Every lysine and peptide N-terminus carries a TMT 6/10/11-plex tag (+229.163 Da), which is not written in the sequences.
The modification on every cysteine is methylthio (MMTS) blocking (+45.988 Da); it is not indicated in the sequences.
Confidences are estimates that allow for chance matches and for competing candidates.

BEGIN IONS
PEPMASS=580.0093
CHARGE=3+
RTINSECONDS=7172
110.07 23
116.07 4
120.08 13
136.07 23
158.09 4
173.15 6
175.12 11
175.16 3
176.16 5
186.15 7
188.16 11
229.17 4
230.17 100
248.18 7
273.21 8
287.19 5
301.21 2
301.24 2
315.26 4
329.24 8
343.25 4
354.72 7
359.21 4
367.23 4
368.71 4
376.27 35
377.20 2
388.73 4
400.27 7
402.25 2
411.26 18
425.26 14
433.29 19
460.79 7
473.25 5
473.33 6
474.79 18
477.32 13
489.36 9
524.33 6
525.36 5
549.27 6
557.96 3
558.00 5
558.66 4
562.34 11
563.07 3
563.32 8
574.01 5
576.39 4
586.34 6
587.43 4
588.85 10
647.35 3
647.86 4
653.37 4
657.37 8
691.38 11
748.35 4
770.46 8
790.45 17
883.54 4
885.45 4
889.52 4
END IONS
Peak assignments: cleaved tag at 230.17 | b2++ at 368.71 | y1 at 376.27 | b3++ at 425.26 | y2 at 433.29 | b4++ at 474.79 | b5++ at 524.33 | y3 at 562.34 | parent-H2O+++ at 574.01 | b1 at 587.43 | b6++ at 588.85 | b7++ at 653.37 | y4 at 691.38 | y5 at 790.45 | y6 at 889.52
Proposed peptide: KCIVVEEGK
P(correct): 0.99
PTMs: only the fixed ones; Mass error: -4.4 ppm; Share of listed intensity explained: 45%; Cleavages seen: 8 of 8; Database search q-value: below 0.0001

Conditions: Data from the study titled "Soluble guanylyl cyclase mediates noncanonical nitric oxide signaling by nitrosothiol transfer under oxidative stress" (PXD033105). Organisms in this study: Mus musculus and Rattus norvegicus. The proteins had been digested by trypsin. Analysis was carried out on Q Exactive HF.